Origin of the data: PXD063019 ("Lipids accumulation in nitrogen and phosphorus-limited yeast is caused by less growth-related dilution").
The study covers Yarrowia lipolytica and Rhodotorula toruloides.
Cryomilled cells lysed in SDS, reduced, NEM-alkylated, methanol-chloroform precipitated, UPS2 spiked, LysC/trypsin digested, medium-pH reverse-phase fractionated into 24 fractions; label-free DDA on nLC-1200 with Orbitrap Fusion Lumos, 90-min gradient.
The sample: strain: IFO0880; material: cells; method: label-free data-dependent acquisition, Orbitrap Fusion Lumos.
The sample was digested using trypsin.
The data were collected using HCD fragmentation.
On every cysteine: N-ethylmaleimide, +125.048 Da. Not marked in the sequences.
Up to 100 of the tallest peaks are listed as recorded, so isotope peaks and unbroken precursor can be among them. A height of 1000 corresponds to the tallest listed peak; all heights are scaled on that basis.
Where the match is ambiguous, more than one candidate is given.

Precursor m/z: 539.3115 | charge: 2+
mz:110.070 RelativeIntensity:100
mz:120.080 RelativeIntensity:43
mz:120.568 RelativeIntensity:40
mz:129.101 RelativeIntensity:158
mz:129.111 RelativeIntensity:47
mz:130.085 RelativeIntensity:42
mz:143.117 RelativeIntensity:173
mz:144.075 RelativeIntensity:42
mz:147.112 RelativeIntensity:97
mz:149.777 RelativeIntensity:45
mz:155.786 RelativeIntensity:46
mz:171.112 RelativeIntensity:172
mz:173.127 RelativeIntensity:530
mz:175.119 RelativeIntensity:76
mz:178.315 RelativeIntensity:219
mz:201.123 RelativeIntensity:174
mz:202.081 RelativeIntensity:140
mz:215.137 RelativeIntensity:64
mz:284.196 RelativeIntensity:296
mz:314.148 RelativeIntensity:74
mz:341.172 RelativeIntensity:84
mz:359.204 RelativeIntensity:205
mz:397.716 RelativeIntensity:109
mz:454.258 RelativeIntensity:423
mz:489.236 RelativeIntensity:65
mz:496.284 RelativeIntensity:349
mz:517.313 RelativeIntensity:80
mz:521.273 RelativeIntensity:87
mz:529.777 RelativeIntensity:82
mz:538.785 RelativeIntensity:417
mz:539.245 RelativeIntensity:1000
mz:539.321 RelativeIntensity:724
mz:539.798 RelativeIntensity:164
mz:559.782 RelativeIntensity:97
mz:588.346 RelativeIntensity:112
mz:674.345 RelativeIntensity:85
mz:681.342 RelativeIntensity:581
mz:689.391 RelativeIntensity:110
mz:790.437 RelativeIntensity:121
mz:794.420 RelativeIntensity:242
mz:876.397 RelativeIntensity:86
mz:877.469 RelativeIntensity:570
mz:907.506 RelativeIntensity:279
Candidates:
- AVLLGQHPSR, probability 98%
PTMs: none; Explained intensity: 32%; Backbone bonds with an ion: 5 of 9; Observed mass: 1076.608 Da; Order not fixed by the main ion series: A1-V2, G5-H7, P8-S9
Peaks accounted for:
175.119 y(1)
359.204 y(3)
681.342 y(6)
341.172 y(6)++
794.420 y(7)
397.716 y(7)++
907.506 y(8)
454.258 y(8)++
171.112 b(2)
284.196 b(3)
143.117 a(2)
110.070 H immonium